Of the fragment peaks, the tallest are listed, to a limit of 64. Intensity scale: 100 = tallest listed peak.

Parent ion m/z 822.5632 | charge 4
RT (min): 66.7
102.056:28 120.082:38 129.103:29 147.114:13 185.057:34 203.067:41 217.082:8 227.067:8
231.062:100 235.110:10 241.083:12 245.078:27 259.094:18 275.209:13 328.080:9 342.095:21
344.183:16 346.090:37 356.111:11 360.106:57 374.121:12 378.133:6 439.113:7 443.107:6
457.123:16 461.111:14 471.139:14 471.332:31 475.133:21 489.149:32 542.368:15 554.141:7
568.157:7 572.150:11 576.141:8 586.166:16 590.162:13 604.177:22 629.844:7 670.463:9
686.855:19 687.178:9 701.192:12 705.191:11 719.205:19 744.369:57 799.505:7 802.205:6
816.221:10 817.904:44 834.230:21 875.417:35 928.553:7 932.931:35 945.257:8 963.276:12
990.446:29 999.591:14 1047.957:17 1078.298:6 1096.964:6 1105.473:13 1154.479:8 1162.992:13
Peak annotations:
147.114  y1
275.209  y2
471.332  y4
542.368  y5
670.463  y6
799.505  y7
928.553  y8
999.591  y9
686.855  y12++
744.369  y13++
817.904  y14++
875.417  y15++
932.931  y16++
990.446  y17++
1047.957  y18++
1105.473  y19++
1162.992  y20++
231.062  b2
360.106  b3
489.149  b4
604.177  b5
719.205  b6
834.230  b7
963.276  b8
1078.298  b9
129.103  y1-H2O
1096.964  y19-NH3++
1154.479  y20-NH3++
342.095  b3-H2O
471.139  b4-H2O
586.166  b5-H2O
701.192  b6-H2O
816.221  b7-H2O
945.257  b8-H2O
203.067  a2
217.082  int(DE-CO)
227.067  int(DE-H2O)
241.083  int(EE-H2O)
245.078  int(DE)
259.094  int(EE)
346.090  int(DDD)
356.111  int(DEE-H2O)
374.121  int(DEE)
378.133  int(DDF)
475.133  int(EDDD)
102.056  imm E
120.082  imm F
Candidate sequences:
1. DDEEDDDEDDDDDDFDDEEAEEKAPVKK [confident, 99%]
Modifications: none | Formula: C130H187N31O69 | Explained intensity: 84% | Cleavages seen: 23 of 27 | Source protein: Nucleophosmin (NPM1, P06748)

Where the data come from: The sample was prepared from Homo sapiens. Conditions of this sample: strain: HMEC; material: cell line. Fragmentation was carried out by HCD.